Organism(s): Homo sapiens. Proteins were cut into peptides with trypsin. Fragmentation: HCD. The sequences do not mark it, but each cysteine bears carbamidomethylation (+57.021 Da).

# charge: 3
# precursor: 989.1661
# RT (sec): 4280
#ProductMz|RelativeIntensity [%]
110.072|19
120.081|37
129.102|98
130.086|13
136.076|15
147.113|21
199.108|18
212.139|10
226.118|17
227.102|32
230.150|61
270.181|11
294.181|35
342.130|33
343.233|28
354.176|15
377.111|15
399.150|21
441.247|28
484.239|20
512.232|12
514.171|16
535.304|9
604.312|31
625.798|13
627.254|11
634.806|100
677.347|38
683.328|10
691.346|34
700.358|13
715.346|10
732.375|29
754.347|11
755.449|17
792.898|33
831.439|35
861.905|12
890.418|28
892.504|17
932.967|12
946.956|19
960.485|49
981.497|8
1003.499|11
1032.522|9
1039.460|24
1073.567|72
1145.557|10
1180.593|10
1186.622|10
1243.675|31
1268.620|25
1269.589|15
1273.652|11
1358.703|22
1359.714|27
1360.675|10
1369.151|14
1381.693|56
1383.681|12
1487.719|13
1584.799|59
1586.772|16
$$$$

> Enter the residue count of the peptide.
25 residues.

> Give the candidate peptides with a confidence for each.
TKIQNAVHCTDLPEDGLLEVQYFFK
Match probability: 0.99

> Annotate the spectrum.
b11^2 at 634.806, y1-H2O at 129.102, y8 at 1073.567, b2 at 230.150, y13 at 1584.799, b12 at 1381.693, y7 at 960.485, immonium F at 120.081, y6 at 831.439, y2 at 294.181, b12^2 at 691.346, y13^2 at 792.898, int. PED at 342.130, int. PE at 227.102, y10 at 1243.675, y4 at 604.312, y5 at 732.375, b16^2 at 890.418, y3 at 441.247, b3 at 343.233, y11 isotope at 1359.714, b11 at 1268.620, y11 at 1358.703, int. PEDG at 399.150, y1 at 147.113, b17^2 at 946.956, immonium H at 110.072, int. PE-CO at 199.108, b8 at 892.504, b7 at 755.449, int. HCTD at 514.171, int. CTD at 377.111, immonium Y at 136.076, y1-NH3 at 130.086, b11-H2O^2 at 625.798, y12 at 1487.719, b15^2 at 861.905, int. PEDGL at 512.232, b18^2 at 1003.499, b2-H2O at 212.139, y5-NH3 at 715.346

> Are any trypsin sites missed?
1: after K2.

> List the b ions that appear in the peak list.
b2, b3, b7, b8, b11, b12, b15, b16, b17 and b18.

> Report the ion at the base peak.
The ion at m/z 634.806 is b11^2, corresponding to the first 11 residues (TKIQNAVHCTD), charge 2+.

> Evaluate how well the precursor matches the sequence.
m/z calculated: 989.1637. Resulting error: +2.5 ppm.